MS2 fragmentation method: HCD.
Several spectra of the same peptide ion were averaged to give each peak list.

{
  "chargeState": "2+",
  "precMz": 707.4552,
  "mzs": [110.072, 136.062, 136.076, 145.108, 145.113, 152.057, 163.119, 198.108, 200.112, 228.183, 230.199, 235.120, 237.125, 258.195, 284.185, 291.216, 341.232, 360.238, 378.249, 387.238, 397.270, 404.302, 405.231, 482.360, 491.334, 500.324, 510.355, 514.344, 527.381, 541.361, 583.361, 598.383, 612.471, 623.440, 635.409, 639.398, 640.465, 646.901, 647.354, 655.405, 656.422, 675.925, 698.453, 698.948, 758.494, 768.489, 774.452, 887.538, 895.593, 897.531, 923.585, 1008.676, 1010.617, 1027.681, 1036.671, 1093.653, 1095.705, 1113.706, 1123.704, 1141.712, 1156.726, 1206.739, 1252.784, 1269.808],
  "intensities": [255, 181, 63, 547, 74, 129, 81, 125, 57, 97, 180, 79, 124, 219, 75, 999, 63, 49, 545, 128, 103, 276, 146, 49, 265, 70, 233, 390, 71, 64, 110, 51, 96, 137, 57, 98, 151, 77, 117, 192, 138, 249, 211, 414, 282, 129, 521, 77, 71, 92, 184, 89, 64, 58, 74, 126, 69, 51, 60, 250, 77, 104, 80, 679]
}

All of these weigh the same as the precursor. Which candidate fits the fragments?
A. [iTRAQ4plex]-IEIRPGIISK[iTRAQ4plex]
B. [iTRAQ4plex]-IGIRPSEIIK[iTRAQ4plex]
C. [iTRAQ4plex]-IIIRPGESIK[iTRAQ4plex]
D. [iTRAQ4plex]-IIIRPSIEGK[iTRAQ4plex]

A, that is, [iTRAQ4plex]-IEIRPGIISK[iTRAQ4plex]. b and y ions matched in the spectrum: 14 for A, 9 for B, 10 for C and 6 for D.

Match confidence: very high, 99%
Interpreted peaks: {"145.108": "whole tag", "230.199": "a1", "258.195": "b1", "291.216": "y1", "360.238": "y2-H2O", "378.249": "y2", "387.238": "b2", "491.334": "y3", "500.324": "b3", "514.344": "y8^2", "639.398": "b4-NH3", "656.422": "b4", "698.453": "precursor-H2O^2", "698.948": "precursor-NH3^2", "758.494": "y6", "895.593": "a7", "923.585": "b7", "1008.676": "a8", "1027.681": "y8", "1036.671": "b8", "1095.705": "a9", "1123.704": "b9", "1156.726": "y9"}